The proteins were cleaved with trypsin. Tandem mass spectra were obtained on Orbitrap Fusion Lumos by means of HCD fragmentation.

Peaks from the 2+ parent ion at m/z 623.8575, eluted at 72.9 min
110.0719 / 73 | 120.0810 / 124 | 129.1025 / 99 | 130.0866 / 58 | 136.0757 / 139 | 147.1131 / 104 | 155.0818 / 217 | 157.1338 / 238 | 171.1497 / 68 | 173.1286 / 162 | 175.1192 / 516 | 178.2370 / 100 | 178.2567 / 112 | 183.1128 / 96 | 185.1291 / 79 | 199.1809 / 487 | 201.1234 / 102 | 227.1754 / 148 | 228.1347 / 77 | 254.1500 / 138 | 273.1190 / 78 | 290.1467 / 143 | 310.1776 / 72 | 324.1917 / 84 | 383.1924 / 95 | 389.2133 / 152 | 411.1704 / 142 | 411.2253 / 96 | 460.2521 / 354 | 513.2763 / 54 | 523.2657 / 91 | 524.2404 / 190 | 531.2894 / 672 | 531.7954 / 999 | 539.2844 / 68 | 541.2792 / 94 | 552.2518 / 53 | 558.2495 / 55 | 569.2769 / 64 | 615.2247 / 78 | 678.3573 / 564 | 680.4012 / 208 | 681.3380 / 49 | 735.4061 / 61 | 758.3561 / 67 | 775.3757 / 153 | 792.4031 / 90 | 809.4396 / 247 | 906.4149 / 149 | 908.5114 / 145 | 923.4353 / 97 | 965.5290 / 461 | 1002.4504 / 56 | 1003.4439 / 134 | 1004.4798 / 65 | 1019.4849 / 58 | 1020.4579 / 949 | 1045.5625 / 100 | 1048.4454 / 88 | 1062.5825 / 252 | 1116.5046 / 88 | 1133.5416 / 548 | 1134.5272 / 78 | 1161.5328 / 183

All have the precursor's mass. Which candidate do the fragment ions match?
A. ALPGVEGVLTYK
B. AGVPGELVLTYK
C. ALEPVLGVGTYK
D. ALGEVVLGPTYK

Choice A, ALPGVEGVLTYK.

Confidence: 0.99
What each peak is:
129.1025 y1-18
130.0866 y1-17
136.0757 immonium Y
147.1131 y1
157.1338 a2
185.1291 b2
254.1500 internal PGV
310.1776 y2
383.1924 internal PGVE
411.2253 y3
531.7954 y10^2
539.2844 internal PGVEGV
680.4012 y6
809.4396 y7
908.5114 y8
965.5290 y9
1045.5625 y10-17
1062.5825 y10